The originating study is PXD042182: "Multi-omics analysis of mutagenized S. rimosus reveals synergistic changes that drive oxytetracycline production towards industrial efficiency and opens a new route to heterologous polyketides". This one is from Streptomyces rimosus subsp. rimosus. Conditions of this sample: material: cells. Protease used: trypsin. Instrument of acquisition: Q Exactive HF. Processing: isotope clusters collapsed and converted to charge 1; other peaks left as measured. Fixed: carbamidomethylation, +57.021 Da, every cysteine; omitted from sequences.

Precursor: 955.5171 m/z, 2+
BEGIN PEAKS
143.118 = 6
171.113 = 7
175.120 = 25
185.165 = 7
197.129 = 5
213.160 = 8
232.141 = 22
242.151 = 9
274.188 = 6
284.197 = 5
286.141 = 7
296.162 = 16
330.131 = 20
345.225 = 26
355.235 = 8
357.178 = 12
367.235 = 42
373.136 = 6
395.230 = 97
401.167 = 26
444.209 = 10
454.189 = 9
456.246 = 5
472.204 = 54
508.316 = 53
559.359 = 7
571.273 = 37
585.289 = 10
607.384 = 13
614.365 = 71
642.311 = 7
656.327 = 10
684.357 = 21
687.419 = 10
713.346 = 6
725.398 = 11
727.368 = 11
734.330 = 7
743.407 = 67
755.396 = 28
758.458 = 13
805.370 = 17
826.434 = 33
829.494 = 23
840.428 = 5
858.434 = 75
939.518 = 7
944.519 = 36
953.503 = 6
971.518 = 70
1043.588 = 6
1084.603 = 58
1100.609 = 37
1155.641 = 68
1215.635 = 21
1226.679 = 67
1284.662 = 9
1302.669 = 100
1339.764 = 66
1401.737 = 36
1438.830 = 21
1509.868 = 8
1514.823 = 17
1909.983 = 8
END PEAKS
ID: DDVAAVLAALLDEPATIGR, probability 0.99
Theoretical neutral mass: 1909.0157 Da | Precursor mass error: +2.1 ppm | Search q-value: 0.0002 | Species: Streptomyces rimosus
Annotation: 175.120 y(1), 232.141 y(2), 345.225 y(3), 614.365 y(6), 743.407 y(7), 858.434 y(8), 971.518 y(9), 1084.603 y(10), 1155.641 y(11), 1226.679 y(12), 1339.764 y(13), 1438.830 y(14), 1509.868 y(15), 330.131 b(3), 401.167 b(4), 472.204 b(5), 571.273 b(6), 684.357 b(7), 755.396 b(8), 826.434 b(9), 939.518 b(10), 725.398 y(7)-H2O, 840.428 y(8)-H2O, 953.503 y(9)-H2O, 454.189 b(5)-H2O, 444.209 a(5), 143.118 VA-CO internal, 171.113 VA internal, 185.165 VL-CO internal, 213.160 VL internal, 242.151 VAA internal, 284.197 AVL internal, 286.141 DVA internal, 355.235 AAVL internal, 357.178 DVAA internal